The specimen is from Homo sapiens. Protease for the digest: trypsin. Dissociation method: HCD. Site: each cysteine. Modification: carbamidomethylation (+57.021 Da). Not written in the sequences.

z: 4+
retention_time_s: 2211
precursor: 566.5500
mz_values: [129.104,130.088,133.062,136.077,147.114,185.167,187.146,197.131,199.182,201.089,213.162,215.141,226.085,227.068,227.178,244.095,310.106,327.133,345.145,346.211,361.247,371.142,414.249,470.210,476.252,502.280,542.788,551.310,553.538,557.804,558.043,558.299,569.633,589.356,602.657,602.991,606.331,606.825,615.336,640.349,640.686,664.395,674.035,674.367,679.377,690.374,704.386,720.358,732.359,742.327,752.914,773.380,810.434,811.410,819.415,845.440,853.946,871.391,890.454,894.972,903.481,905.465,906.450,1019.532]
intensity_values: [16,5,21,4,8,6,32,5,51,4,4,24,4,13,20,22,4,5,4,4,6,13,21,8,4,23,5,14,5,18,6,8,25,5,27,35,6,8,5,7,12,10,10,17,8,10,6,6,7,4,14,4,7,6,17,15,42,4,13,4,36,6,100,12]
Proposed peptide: DQTLVSDFKQQKLEQEAQK (99%)
Modifications: none | Theoretical neutral mass: 2262.1492 Da | From protein: tRNA N(3)-cytidine methyltransferase METTL6 (METTL6, Q8TCB7) | Residues whose order the peaks leave open: D1-Q2, Q10-K12, E14-Q15, A17-Q18
Annotation: 129.10 [y1-H2O], 130.09 [y1-NH3], 147.11 [y1], 226.09 [b2-H2O], 227.07 [b2-NH3], 244.10 [b2], 327.13 [b3-H2O], 345.15 [b3], 346.21 [y3], 502.28 [y12+++], 542.79 [y9-NH3++], 569.63 [y14+++], 602.66 [y15+++], 602.99 [y15+++ 13C], 606.33 [y10-H2O++], 606.83 [y10-NH3++], 615.34 [y10++], 640.35 [y16+++], 640.69 [y16+++ 13C], 674.04 [y17+++], 674.37 [y17+++ 13C], 679.38 [y11++], 732.36 [y6], 742.33 [b7-NH3], 752.91 [y12++], 810.43 [y13++], 845.44 [y7], 853.95 [y14++], 894.97 [b15++], 903.48 [y15++]